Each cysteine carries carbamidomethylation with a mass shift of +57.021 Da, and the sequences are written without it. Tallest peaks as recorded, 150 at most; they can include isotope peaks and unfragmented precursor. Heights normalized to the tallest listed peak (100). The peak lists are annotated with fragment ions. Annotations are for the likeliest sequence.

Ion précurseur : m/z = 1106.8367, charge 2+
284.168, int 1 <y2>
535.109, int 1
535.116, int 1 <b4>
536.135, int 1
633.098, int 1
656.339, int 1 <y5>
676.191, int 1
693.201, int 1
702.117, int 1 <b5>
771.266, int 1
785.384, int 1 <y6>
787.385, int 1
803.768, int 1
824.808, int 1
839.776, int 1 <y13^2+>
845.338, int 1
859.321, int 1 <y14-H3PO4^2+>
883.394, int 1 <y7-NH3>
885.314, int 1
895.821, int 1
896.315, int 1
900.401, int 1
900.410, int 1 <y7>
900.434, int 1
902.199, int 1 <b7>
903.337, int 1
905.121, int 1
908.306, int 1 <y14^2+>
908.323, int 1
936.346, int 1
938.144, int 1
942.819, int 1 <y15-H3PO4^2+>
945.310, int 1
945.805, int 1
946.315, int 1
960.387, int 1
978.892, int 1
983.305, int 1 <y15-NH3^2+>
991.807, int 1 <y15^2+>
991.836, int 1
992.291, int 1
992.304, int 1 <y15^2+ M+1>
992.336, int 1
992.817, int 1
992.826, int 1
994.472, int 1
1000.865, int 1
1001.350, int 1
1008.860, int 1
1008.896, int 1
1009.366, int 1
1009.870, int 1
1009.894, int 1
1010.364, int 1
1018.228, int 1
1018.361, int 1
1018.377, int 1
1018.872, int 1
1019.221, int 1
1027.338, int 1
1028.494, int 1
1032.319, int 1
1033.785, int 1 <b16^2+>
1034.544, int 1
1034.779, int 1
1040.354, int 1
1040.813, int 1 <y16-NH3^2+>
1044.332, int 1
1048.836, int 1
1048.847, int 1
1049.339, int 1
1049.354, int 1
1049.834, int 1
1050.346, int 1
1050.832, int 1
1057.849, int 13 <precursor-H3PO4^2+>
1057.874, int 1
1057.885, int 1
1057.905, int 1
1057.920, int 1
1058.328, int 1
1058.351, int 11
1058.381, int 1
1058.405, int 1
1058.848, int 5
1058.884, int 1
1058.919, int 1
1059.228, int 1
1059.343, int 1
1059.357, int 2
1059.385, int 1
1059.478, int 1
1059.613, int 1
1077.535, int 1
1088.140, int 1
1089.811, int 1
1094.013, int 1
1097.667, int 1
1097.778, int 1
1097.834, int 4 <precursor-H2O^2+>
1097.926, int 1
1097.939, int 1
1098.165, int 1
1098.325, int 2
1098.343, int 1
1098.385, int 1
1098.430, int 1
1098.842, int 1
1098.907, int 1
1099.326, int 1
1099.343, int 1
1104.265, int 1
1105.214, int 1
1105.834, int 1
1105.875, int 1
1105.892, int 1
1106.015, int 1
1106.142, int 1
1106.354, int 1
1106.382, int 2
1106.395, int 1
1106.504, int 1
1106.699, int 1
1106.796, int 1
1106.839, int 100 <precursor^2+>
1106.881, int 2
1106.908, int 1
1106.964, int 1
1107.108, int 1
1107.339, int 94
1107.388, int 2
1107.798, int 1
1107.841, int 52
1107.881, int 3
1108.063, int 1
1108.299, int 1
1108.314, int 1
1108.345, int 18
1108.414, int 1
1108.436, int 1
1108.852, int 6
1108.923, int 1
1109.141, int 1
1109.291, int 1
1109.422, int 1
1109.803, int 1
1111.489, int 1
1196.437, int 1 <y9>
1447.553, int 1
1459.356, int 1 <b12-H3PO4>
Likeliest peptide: DDS(ph)HS(ph)AEDS(ph)EDEKEDHK, 0.99
Modified residues: phosphorylation on S3, phosphorylation on S5 and phosphorylation on S9; Explained intensity: 34%; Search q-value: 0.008; Measured neutral mass: 2211.659 Da

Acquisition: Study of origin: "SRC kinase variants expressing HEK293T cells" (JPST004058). Organism of origin: Homo sapiens. Sample conditions: strain: HEK293T; material: cell lysate; extract: TiO2 phosphopeptide enrichment. The proteins were cleaved with trypsin.